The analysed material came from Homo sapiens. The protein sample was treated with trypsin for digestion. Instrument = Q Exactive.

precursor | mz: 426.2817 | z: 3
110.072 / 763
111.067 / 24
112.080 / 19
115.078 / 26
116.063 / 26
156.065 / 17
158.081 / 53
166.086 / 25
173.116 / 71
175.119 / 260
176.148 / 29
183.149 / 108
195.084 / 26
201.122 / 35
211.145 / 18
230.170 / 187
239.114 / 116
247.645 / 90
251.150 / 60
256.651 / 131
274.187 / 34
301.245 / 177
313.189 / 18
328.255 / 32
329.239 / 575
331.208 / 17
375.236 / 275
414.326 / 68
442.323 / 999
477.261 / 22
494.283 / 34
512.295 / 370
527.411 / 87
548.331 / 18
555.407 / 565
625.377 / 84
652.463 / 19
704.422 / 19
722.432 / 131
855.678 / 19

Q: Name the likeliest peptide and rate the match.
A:
1. [+229.1629]-VLIPLHTVR - very strong

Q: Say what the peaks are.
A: 175.119 (y(1)), 274.187 (y(2)), 375.236 (y(3)), 512.295 (y(4)), 256.651 (y(4)²⁺), 625.377 (y(5)), 313.189 (y(5)²⁺), 722.432 (y(6)), 329.239 (b(1)), 442.323 (b(2)), 555.407 (b(3)), 652.463 (b(4)), 494.283 (y(4)-H2O), 247.645 (y(4)-H2O²⁺), 704.422 (y(6)-H2O), 301.245 (a(1)), 414.326 (a(2)), 527.411 (a(3)), 183.149 (internal IP-CO), 201.122 (internal TV), 211.145 (internal IP), 239.114 (internal HT), 251.150 (internal LH), 110.072 (imm(H)), 230.170 (whole tag)

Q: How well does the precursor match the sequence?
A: The mass error is +0.2 ppm, as the calculated m/z is 426.2816.

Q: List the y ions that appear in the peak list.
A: y1, y2, y3, y4, y5 and y6.

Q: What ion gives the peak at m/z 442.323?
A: m/z 442.323 corresponds to b(2), i.e. the first 2 residues (VL), charge 1+.

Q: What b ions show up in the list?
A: b1, b2, b3 and b4.